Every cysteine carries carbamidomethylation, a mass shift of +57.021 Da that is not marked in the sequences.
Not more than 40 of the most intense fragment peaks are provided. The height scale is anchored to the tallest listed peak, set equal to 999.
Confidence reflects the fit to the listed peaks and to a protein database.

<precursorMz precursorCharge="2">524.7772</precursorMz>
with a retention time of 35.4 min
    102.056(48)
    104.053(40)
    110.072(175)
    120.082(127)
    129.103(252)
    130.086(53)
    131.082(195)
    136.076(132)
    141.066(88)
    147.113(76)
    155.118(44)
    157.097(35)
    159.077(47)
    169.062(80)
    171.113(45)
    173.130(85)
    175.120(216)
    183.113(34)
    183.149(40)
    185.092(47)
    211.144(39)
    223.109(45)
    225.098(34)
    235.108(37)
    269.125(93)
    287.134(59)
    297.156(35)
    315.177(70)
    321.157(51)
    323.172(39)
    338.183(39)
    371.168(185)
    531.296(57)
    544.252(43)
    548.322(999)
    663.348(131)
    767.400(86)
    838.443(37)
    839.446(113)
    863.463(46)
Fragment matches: 175.120 -> y1 +R, 338.183 -> y2 +Y, 548.322 -> y4 +PL, 663.348 -> y5 +D, 863.463 -> y7 +TV, 287.134 -> b3 +ANT, 321.157 -> y2-17, 531.296 -> y4-17, 323.172 -> y5-18^2, 169.062 -> b2-17, 269.125 -> b3-18, 183.149 -> PL-28 internal, 211.144 -> PL internal, 136.076 -> imm. Y
Best match: ANTVDPLYR
Certainty: 0.99
Mods: none; Chemical formula: C46H73N13O15; Precursor mass error: +4.7 ppm; Bond coverage: 6 of 8; Source protein: S-methyl-5-thioribose kinase (mtnK, A0A0B7GTS0); Location: 311-319

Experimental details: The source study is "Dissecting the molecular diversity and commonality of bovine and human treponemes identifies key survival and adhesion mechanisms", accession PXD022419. Experimental condition: material: cell pellet. Digestion of the proteins employed trypsin. MS/MS acquired on Q Exactive.